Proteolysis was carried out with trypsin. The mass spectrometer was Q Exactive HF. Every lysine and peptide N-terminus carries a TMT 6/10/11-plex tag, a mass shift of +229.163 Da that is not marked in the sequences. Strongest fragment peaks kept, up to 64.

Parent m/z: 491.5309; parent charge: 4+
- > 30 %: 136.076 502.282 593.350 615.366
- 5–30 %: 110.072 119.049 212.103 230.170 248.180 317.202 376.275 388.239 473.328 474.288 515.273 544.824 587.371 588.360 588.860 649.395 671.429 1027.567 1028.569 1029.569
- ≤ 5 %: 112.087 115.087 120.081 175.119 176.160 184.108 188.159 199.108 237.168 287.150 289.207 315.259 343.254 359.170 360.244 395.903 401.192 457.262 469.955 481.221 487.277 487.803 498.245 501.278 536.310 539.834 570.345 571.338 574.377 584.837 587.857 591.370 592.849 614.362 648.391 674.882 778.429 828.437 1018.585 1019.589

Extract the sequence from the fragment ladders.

Precursor m/z 491.5309 at 4+ works out to 1962.094 Da neutral mass.

y series from the C-terminal end, starting value H2O + H+ (19.018):
y1 376.275: +357.257 = K(+229.16)
y2 473.328: +97.053 = P
y3 574.377: +101.049 = T
y4 671.429: +97.052 = P
MH+ exceeds the last y ion by 1291.67, corresponding to a stretch that the mass alone does not identify

The b series goes from the N-terminus, and its starting value is a proton (1.007):
b1 317.202: +316.195 = S with the terminal +229.16
b2 388.239: +71.037 = A
b3 502.282: +114.043 = N
b4 615.366: +113.084 = L/I
b5 778.429: +163.063 = Y

From b 778.429, y 671.429 and the neutral mass: 514.25 = a stretch that the mass alone does not identify

What the steps support is SANLY[gap 514.25]PTPK; they leave the rest open. L stands for leucine or isoleucine, which have the same mass.

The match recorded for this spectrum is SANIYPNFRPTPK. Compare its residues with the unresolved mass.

514.25 = PNFR (calculated 514.265)
Its calculated mass is 1962.109 Da, and the precursor gives 1962.094.

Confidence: 99%
Peak assignments: immonium R-NH3 at 112.087, immonium F at 120.081, immonium Y at 136.076, PN-CO internal at 184.108, PT internal at 199.108, PN internal at 212.103, whole tag at 230.170, y(2)++ at 237.168, a(1) at 289.207, b(1) at 317.202, PNF internal at 359.170, a(2) at 360.244, y(1) at 376.275, b(2) at 388.239, y(8)+++ at 395.903, y(2) at 473.328, a(3) at 474.288, precursor-NH3++++ at 487.277, y(6)++ at 487.803, b(3) at 502.282, PNFR internal at 515.273, y(7)-NH3++ at 536.310, y(7)++ at 544.824, y(3) at 574.377, y(8)-NH3++ at 584.837, a(4) at 587.371, y(8)++ at 593.350, b(4) at 615.366, y(4) at 671.429, y(9)++ at 674.882, b(5) at 778.429